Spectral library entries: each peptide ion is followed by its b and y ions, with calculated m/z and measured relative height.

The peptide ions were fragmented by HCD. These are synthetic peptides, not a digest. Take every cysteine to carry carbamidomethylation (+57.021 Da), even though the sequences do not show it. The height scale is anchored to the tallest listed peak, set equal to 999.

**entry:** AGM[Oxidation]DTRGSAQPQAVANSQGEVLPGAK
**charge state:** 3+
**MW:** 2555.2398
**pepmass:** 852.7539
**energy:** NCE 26
	129.07, 11 "b2+"
	147.11, 24 "y1+"
	218.15, 21 "y2+"
	275.17, 45 "y3+"
	372.22, 999 "y4+"
	449.75, 8 "y9++"
	485.31, 176 "y5+"
	493.27, 9 "y10++"
	496.22, 44 "b10++"
	544.74, 84 "b11++"
	550.29, 13 "y11++"
	584.38, 81 "y6+"
	585.81, 16 "y12++"
	608.77, 402 "b12++"
	644.29, 869 "b13++"
	693.83, 311 "b14++"
	713.42, 41 "y7+"
	729.34, 137 "b15++"
	770.44, 258 "y8+"
	783.42, 105 "y16++"
	786.37, 43 "b16++"
	792.33, 12 "b8+"
	829.88, 67 "b17++"
	863.37, 14 "b9+"
	893.91, 25 "b18++"
	898.50, 130 "y9+"
	922.42, 18 "b19++"
	985.53, 160 "y10+"
	986.94, 39 "b20++"
	991.43, 368 "b10+"
	1036.48, 46 "b21++"
	1083.57, 31 "y22++"
	1088.48, 10 "b11+"
	1093.02, 26 "b22++"
	1099.57, 237 "y11+"
	1170.61, 276 "y12+"
	1216.54, 41 "b12+"
	1269.68, 63 "y13+"
	1287.57, 73 "b13+"
	1340.72, 34 "y14+"
	1386.64, 78 "b14+"
	1457.68, 40 "b15+"
	1571.72, 11 "b16+"

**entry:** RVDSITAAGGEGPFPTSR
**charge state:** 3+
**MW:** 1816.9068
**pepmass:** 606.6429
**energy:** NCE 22
	175.12, 19 "y1+"
	230.63, 139 "y4++"
	262.15, 37 "y2+"
	304.16, 16 "y5++"
	336.69, 47 "b6++"
	352.69, 526 "y6++"
	363.20, 489 "y3+"
	371.20, 17 "b3+"
	372.21, 235 "b7++"
	381.20, 577 "y7++"
	407.72, 331 "b8++"
	436.24, 385 "b9++"
	445.72, 73 "y8++"
	458.24, 21 "b4+"
	460.25, 635 "y4+"
	464.75, 360 "b10++"
	474.23, 171 "y9++"
	502.74, 199 "y10++"
	529.27, 306 "b11++"
	538.26, 130 "y11++"
	557.78, 274 "b12++"
	571.32, 214 "b5+"
	573.78, 62 "y12++"
	606.30, 526 "b13++"
	607.32, 386 "y5+"
	624.30, 31 "y13++"
	672.37, 206 "b6+"
	679.84, 54 "b14++"
	680.85, 7 "y14++"
	704.37, 999 "y6+"
	728.36, 7 "b15++"
	743.40, 504 "b7+"
	761.39, 897 "y7+"
	778.89, 9 "b16++"
	814.44, 543 "b8+"
	822.40, 9 "b17++"
	871.46, 303 "b9+"
	890.44, 138 "y8+"
	928.48, 210 "b10+"
	947.46, 191 "y9+"
	1004.48, 361 "y10+"
	1057.53, 317 "b11+"
	1075.52, 67 "y11+"
	1114.55, 231 "b12+"
	1146.55, 20 "y12+"
	1358.67, 37 "b14+"

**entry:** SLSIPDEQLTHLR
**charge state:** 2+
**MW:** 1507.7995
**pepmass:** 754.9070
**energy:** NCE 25
	175.12, 26 "y1+"
	201.12, 97 "b2+"
	288.16, 183 "b3+"
	288.20, 17 "y2+"
	384.23, 12 "y6++"
	401.24, 43 "b4+"
	425.26, 21 "y3+"
	526.31, 22 "y4+"
	554.79, 511 "y9++"
	611.33, 116 "y10++"
	639.39, 13 "y5+"
	654.85, 131 "y11++"
	711.39, 10 "y12++"
	767.45, 14 "y6+"
	896.49, 24 "y7+"
	1011.52, 30 "y8+"
	1108.57, 999 "y9+"
	1221.66, 21 "y10+"
	1308.69, 50 "y11+"
	1334.70, 9 "b12+"

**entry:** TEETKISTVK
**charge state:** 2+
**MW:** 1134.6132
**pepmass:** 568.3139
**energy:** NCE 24
	147.11, 450 "y1+"
	231.10, 754 "b2+"
	360.14, 420 "b3+"
	434.26, 152 "y4+"
	453.27, 714 "y8++"
	461.19, 116 "b4+"
	517.79, 134 "y9++"
	547.34, 163 "y5+"
	675.44, 219 "y6+"
	776.49, 463 "y7+"
	905.53, 999 "y8+"
	989.51, 480 "b9+"

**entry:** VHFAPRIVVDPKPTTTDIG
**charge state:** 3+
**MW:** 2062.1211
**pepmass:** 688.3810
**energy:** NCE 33
	189.12, 126 "y2+"
	237.13, 999 "b2+"
	304.15, 27 "y3+"
	384.20, 212 "b3+"
	411.24, 40 "b7++"
	455.24, 56 "b4+"
	460.78, 29 "b8++"
	567.82, 178 "b10++"
	616.35, 33 "b11++"
	680.40, 146 "b12++"
	704.35, 146 "y7+"
	840.47, 67 "y16++"
	880.50, 36 "b16++"
	914.00, 111 "y17++"
	929.49, 330 "y9+"
	938.01, 79 "b17++"
	1019.61, 36 "b9+"
	1134.64, 388 "b10+"
	1359.79, 43 "b12+"

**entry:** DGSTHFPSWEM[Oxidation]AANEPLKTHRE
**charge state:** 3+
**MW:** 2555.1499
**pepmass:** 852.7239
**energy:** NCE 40
	148.06, 140 "y1+"
	173.06, 68 "b2+"
	304.16, 189 "y2+"
	440.75, 91 "y7++"
	441.22, 250 "y3+"
	498.19, 462 "b5+"
	542.27, 481 "y4+"
	645.26, 578 "b6+"
	670.36, 275 "y5+"
	783.45, 138 "y6+"
	829.35, 153 "b8+"
	880.50, 999 "y7+"
	1009.54, 155 "y8+"
	1015.43, 107 "b9+"
	1123.59, 198 "y9+"
	1144.47, 108 "b10+"
	1194.62, 108 "y10+"
	1265.66, 120 "y11+"